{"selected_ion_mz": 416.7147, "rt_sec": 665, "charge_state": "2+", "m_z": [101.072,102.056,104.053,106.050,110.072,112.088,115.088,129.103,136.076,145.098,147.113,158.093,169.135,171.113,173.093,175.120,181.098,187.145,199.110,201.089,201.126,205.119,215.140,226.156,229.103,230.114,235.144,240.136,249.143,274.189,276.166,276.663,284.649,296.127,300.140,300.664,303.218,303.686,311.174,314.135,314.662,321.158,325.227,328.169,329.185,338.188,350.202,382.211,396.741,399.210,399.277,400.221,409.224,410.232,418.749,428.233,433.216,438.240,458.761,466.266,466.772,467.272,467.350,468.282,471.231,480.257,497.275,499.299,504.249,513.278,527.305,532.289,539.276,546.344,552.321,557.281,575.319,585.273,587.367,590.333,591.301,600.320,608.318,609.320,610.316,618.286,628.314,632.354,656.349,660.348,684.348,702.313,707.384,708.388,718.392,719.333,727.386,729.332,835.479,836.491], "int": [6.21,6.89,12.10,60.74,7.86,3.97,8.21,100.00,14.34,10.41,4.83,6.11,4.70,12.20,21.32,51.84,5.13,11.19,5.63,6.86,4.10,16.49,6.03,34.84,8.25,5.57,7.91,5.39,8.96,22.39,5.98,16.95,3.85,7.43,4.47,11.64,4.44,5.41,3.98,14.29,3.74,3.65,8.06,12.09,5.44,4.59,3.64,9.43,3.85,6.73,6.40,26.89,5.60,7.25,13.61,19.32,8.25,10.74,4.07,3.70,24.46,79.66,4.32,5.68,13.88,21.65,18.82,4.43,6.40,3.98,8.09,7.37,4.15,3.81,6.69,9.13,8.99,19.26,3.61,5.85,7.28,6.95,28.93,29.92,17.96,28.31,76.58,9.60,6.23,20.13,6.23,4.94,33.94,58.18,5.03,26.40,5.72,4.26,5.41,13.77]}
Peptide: AEKAPMVS
Assignment confidence: 0.90
Next best: none found
Modified residues: none
Chemical formula: C35H61N9O12S
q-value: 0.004
Termini: one end was not made by the enzyme
Ion assignments:
  102.06 Imm-E
  104.05 Imm-M
  106.05 y1
  173.09 a2
  201.09 b2
  205.12 y2
  240.14 b5-H2O²⁺
  249.14 b5²⁺
  300.14 int. APM
  311.17 b3-H2O
  314.66 b6²⁺
  328.17 int. PMV
  329.19 b3
  382.21 b4-H2O
  399.21 int. APMV
  400.22 b4
  428.23 int. KAPM
  433.22 y4
  497.28 b5
  504.25 y5
  600.32 a6
  628.31 b6
  632.35 y6
  727.39 b7

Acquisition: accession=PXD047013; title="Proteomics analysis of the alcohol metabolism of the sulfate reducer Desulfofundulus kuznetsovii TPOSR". Species: Desulfofundulus sp. TPOSR. Experimental condition: strain: TPOSR (DSM 110707); genome: GCF_011393055.1; material: cells; treatment: lactate (20 mM) as electron donor; time: mid-exponential phase. Proteolysis: trypsin. These are HCD spectra acquired on Orbitrap Exploris 480.